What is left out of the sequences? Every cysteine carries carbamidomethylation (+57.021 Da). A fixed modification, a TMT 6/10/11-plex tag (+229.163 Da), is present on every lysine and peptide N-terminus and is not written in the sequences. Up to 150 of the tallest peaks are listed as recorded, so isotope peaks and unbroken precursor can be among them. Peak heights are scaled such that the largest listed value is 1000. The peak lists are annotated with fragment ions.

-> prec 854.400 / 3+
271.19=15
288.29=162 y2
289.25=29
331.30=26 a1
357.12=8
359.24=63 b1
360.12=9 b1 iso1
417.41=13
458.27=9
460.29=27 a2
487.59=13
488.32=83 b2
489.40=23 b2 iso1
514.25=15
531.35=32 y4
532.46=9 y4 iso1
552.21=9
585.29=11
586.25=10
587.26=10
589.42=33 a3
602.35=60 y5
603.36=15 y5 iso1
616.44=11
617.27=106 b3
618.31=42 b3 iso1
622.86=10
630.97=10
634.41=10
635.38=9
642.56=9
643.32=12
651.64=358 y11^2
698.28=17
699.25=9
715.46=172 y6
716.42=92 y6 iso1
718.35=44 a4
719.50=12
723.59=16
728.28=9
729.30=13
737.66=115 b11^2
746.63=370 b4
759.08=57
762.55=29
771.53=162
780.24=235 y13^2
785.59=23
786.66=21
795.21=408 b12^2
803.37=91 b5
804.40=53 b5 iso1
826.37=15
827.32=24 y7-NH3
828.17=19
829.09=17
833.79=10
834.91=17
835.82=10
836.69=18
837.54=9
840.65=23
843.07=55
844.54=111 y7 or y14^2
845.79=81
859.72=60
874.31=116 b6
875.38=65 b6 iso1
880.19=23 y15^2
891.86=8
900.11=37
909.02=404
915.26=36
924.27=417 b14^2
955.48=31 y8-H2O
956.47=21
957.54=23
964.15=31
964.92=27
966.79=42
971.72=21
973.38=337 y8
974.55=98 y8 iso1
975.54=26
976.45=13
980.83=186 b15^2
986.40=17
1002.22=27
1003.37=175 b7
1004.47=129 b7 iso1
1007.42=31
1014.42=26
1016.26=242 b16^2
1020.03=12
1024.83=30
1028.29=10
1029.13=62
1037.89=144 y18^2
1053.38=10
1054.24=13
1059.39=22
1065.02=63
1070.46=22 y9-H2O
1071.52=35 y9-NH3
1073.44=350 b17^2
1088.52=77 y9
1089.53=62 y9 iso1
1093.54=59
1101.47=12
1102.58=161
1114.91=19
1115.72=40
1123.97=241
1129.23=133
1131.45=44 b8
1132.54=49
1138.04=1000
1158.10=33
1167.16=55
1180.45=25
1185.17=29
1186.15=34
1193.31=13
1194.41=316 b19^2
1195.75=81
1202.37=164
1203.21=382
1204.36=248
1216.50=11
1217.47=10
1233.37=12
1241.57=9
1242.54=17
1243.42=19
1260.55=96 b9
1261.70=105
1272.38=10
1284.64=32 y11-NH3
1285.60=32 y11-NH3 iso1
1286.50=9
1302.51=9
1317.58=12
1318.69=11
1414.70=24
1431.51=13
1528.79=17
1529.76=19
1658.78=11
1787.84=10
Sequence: EEEEGAEQEGRDEELANELR 0.99
Theoretical neutral mass: 2560.1728 Da | Share of listed intensity explained: 54% | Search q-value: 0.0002 | From protein: Zinc fingers and homeoboxes protein 3 (Zhx3, Q8C0Q2) | Location: 677-696 | Precursor neutral mass: 2560.178 Da

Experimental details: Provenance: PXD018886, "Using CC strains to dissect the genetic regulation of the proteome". The sample material stems from Mus musculus. Experimental condition: material: liver; strain: Collaborative Cross inbred strains (mixed); mixed: 10 Collaborative Cross mice of both sexes plus pooled reference channel. Digestion of the proteins employed trypsin. MS2 spectra: CID, acquired on Orbitrap Fusion Lumos. Fragment masses are of low resolution, good to about 0.5 m/z.